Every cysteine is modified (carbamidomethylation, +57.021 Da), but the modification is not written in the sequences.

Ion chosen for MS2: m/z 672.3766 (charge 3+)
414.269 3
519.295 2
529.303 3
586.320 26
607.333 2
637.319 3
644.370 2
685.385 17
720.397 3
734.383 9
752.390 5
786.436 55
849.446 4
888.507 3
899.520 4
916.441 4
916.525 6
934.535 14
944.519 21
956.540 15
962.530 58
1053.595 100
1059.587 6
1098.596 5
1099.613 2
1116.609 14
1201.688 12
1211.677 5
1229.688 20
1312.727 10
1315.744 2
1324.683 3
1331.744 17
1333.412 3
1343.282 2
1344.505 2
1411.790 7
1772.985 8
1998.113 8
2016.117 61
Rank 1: EIGTHK[hydroxyisobutyryl]PLPGITVGDIGPK (prob. 0.90)
Molecular formula: C91H151N23O28 | Calculated monoisotopic mass: 2014.1099 Da | Share of listed intensity explained: 77% | Backbone bonds with an ion: 11 of 18 | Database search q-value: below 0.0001 | Residues whose order the peaks leave open: E1-I2, G3-K6, I16-K19
Fragment matches:
414.269 3 y4
519.295 2 unknown
529.303 3 y5
586.320 26 y6
607.333 2 unknown
637.319 3 unknown
644.370 2 unknown
685.385 17 y7
720.397 3 unknown
734.383 9 b6-H2O
752.390 5 b6
786.436 55 y8
849.446 4 b7
888.507 3 unknown
899.520 4 y9
916.441 4 unknown
916.525 6 unknown
934.535 14 y18-H2O++
944.519 21 b8-H2O
956.540 15 y10
962.530 58 b8
1053.595 100 y11
1059.587 6 b9
1098.596 5 b10-H2O
1099.613 2 unknown
1116.609 14 b10
1201.688 12 a11
1211.677 5 b11-H2O
1229.688 20 b11
1312.727 10 b12-H2O
1315.744 2 unknown
1324.683 3 unknown
1331.744 17 unknown
1333.412 3 unknown
1343.282 2 unknown
1344.505 2 unknown
1411.790 7 b13-H2O
1772.985 8 y17
1998.113 8 unknown
2016.117 61 unknown

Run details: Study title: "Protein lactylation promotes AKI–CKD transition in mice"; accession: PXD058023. The sample derives from Mus musculus. The sample: material: kidney. The proteins underwent trypsin digestion. The instrument used was timsTOF Pro. Fragments with a clear isotope pattern were recalculated as singly charged ions.